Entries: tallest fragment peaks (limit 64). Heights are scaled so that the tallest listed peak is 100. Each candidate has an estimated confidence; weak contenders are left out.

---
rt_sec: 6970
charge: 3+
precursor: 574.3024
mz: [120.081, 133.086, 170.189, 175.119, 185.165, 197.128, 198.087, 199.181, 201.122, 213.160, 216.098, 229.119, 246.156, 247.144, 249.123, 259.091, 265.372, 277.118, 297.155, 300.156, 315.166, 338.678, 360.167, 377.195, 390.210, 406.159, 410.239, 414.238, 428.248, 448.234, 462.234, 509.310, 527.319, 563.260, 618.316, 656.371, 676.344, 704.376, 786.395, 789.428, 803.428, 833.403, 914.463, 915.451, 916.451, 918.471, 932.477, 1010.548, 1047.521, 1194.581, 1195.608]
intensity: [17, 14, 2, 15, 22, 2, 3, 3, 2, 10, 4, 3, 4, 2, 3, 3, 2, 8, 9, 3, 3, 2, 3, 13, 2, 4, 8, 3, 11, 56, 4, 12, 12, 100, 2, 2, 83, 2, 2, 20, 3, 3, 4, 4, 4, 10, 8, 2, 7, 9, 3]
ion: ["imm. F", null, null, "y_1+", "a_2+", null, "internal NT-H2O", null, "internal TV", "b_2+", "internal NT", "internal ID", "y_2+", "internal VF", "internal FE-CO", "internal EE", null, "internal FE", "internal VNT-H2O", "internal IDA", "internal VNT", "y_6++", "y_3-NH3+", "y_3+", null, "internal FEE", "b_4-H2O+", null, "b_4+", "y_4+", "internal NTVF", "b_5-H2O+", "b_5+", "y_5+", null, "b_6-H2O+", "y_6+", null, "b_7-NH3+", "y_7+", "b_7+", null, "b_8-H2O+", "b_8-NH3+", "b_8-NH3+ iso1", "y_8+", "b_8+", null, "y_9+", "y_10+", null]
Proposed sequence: IVNTVFEEIIDAMAR
P(correct): 99%
PTMs: none; Intensity explained: 92%; Bond coverage: 12 of 14; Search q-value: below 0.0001; Taxon: Paracoccus denitrificans; Measured neutral mass: 1719.885 Da; Order not fixed by the main ion series: I1-V2, N3-T4

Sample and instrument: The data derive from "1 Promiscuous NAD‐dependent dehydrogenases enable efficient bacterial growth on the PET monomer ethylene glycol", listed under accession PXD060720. Species sampled: Paracoccus denitrificans SD1. Sample conditions: material: cells. The peptides come from proteins digested with trypsin. Instrument used: Orbitrap Exploris 480. Fragmentation used: HCD.